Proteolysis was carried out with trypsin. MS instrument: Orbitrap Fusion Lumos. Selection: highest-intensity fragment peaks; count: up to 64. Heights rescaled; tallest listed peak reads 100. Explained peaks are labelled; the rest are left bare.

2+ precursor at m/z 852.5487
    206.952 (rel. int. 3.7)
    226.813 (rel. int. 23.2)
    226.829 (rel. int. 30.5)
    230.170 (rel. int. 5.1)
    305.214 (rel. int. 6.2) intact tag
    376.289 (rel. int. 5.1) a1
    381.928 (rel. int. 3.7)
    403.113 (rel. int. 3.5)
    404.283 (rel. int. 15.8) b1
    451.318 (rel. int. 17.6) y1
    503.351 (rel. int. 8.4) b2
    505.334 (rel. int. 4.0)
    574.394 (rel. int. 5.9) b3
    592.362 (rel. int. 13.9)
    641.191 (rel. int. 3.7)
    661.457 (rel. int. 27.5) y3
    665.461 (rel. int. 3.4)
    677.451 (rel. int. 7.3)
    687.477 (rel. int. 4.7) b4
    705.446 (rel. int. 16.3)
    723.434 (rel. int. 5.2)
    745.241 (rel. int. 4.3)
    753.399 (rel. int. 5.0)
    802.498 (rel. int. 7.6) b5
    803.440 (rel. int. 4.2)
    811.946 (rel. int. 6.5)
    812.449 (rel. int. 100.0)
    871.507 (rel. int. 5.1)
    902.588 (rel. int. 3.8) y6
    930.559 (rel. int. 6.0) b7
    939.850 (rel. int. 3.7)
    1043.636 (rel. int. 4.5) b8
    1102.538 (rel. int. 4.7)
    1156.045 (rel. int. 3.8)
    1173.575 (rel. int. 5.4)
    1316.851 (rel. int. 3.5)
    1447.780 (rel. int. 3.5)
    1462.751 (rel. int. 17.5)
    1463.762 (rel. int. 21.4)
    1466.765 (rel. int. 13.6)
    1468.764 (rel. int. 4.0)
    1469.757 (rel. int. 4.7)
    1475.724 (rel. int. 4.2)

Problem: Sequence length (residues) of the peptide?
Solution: Residues: 11.

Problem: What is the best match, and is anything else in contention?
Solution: [TMTpro]-VVALN[Deamidated]AGIPLK[TMTpro]
Conf.: confident

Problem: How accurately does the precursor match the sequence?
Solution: The calculated m/z equals 852.5494; accordingly, the error equals -0.8 ppm.

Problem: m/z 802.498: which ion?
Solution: At m/z 802.498: b5, corresponding to the first 5 residues (VVALN), charge 1+.